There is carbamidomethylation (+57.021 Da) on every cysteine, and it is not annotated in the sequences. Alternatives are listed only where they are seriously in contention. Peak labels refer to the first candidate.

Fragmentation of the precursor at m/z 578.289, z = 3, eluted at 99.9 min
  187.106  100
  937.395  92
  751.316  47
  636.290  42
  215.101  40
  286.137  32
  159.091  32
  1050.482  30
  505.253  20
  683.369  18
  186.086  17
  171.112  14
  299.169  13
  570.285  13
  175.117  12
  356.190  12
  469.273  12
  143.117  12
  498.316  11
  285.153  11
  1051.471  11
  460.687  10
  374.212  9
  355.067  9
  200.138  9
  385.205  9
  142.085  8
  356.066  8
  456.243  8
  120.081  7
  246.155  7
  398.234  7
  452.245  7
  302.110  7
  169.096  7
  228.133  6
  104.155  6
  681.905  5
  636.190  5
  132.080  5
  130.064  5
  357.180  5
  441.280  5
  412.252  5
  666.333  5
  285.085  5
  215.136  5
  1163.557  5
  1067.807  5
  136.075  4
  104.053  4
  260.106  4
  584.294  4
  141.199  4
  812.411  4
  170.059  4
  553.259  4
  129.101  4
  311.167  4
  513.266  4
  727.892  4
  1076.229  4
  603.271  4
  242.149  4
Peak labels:
175.117  y1 +R
246.155  y2 +A
374.212  y3 +Q
505.253  y4 +M
636.290  y5 +M
751.316  y6 +D
937.395  y7 +W
1050.482  y8 +I
1163.557  y9 +I
215.101  b2 +DV
286.137  b3 +A
385.205  b4 +V
456.243  b5 +A
570.285  b6 +N
683.369  b7 +I
460.687  y7-NH3++
553.259  b6-NH3
187.106  a2
143.117  int. VA-CO
171.112  int. VA
186.086  int. AN
200.138  int. NI-CO
228.133  int. NI
242.149  int. AVA
260.106  int. MQ
285.153  int. VAN
299.169  int. ANI
302.110  int. WD
356.190  int. AVAN
398.234  int. VANI
412.252  int. ANII
104.053  immonium M
159.091  immonium W
Best match: DVAVANIIWDMMQAR
Probability: 99%
Explained intensity: 78%
Bond coverage: 13 of 14

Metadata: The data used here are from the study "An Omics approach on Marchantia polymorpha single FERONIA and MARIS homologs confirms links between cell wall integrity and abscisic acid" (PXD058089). Source species: Marchantia polymorpha. The sample: run type: fraction series; material: thallus with rhizoids; pooled conditions: Tak-1, Tak-2, Mpfer-1, Mpmri-1; extract: strong cation exchange fractionation; fraction: SCX fraction 8. The enzyme used for digestion was trypsin. Fragmentation by HCD; spectra measured on Q Exactive Plus.